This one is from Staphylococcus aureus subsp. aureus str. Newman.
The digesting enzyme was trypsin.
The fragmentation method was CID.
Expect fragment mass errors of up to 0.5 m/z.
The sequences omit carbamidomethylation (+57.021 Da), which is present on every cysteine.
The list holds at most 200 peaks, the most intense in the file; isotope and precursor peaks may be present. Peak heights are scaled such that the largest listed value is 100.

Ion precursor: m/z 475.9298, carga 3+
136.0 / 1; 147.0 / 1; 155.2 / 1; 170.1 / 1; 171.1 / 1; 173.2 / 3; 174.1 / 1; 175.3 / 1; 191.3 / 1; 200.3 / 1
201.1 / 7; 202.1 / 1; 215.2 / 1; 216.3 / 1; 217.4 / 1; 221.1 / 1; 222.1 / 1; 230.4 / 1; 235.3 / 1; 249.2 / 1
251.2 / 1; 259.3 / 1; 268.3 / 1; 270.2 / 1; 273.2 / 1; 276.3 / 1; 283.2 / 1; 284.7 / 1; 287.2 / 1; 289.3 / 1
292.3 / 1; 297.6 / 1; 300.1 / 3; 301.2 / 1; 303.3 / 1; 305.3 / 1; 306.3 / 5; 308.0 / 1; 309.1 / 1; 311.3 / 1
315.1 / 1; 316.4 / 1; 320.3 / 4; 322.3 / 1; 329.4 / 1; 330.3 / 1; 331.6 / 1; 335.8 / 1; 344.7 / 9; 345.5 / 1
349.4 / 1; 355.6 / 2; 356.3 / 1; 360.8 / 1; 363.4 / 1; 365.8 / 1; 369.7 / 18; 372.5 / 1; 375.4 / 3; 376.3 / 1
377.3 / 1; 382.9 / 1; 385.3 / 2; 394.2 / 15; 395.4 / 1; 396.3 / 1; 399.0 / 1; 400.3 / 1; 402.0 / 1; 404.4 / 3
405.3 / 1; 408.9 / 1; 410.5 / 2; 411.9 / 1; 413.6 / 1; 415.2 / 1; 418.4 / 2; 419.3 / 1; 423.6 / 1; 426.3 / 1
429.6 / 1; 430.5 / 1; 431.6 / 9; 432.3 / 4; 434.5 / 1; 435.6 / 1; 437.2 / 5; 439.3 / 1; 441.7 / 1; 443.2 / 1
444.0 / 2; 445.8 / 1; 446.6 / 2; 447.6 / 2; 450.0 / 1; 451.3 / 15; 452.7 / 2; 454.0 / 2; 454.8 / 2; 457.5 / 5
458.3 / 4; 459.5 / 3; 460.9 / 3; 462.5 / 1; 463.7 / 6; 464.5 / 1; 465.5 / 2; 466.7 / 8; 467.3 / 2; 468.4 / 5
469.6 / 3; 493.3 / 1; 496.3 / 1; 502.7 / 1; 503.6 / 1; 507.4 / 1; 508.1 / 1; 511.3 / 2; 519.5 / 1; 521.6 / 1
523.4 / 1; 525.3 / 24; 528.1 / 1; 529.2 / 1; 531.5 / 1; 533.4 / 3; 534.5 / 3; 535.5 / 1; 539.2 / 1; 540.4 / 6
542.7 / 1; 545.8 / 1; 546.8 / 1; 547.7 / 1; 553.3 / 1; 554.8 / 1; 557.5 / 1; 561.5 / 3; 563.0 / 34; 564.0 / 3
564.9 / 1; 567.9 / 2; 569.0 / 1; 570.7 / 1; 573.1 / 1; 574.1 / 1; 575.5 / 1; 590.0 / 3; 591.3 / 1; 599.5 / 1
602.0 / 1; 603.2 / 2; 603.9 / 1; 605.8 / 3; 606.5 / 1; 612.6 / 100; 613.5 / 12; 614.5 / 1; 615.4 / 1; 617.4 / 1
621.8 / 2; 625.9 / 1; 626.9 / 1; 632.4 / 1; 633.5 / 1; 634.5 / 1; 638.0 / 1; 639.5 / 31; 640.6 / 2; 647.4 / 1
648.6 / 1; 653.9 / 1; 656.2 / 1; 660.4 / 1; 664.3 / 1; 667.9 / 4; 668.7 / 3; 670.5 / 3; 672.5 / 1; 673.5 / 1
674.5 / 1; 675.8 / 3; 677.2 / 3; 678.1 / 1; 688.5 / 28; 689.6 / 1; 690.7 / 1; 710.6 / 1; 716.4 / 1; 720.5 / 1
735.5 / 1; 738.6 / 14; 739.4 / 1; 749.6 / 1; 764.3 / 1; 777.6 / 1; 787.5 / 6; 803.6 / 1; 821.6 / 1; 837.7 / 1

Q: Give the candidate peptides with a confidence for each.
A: SGKVPAVVYGYGTK, confident, 99%

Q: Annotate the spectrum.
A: 468.4 (y4) | 525.3 (y5) | 688.5 (y6) | 344.7 (y6^2+) | 787.5 (y7) | 394.2 (y7^2+) | 444.0 (y8^2+) | 540.4 (b6) | 639.5 (b7) | 320.3 (b7^2+) | 738.6 (b8) | 369.7 (b8^2+) | 561.5 (b11^2+) | 590.0 (b12^2+) | 640.6 (b7 13C) | 689.6 (y6 13C) | 739.4 (b8 13C)

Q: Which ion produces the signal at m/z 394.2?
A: Peak m/z 394.2 -> y7^2+: the last 7 residues (VYGYGTK), charge 2+.

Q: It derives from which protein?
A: Large ribosomal subunit protein bL25 (rplY, Q99WA2), residues 24 to 37.

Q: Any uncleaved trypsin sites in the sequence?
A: Uncut after K3; total 1.